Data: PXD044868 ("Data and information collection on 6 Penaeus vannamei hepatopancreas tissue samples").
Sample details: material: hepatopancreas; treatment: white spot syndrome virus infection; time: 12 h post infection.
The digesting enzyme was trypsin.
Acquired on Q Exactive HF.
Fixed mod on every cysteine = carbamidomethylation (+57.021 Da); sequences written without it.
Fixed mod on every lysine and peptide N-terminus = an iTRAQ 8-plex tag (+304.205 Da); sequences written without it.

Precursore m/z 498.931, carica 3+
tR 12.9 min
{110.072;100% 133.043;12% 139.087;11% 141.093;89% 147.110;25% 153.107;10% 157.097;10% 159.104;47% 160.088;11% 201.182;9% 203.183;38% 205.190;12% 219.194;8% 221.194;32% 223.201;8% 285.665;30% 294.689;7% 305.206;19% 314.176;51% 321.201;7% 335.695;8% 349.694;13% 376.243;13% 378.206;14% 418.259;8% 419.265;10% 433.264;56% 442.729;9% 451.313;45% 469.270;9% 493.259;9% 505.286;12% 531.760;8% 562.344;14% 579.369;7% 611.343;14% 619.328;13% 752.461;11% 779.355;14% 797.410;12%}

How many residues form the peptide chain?
The peptide is 8 residues long.

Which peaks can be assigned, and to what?
451.31 -> y1, 611.34 -> y2, 797.41 -> y4, 531.76 -> y7^2, 433.26 -> b1, 285.67 -> b2^2, 314.18 -> b3^2, 349.69 -> b4^2, 378.21 -> b5^2, 442.73 -> b6^2, 493.26 -> p-NH3^3, 110.07 -> H immonium, 133.04 -> C(cam) immonium

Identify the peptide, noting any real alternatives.
1. QHGAGECK - near certain, 99%

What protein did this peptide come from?
Gamma-interferon-inducible lysosomal thiol reductase (GILT, E5L4Q1), residues 79 to 86 (not unique: other genes encoding it, 1).

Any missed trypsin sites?
Missed sites: 0.

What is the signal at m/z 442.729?
The peak at m/z 442.729 is b6^2: the first 6 residues (QHGAGE), charge 2+.

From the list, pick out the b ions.
b1, b2, b3, b4, b5 and b6.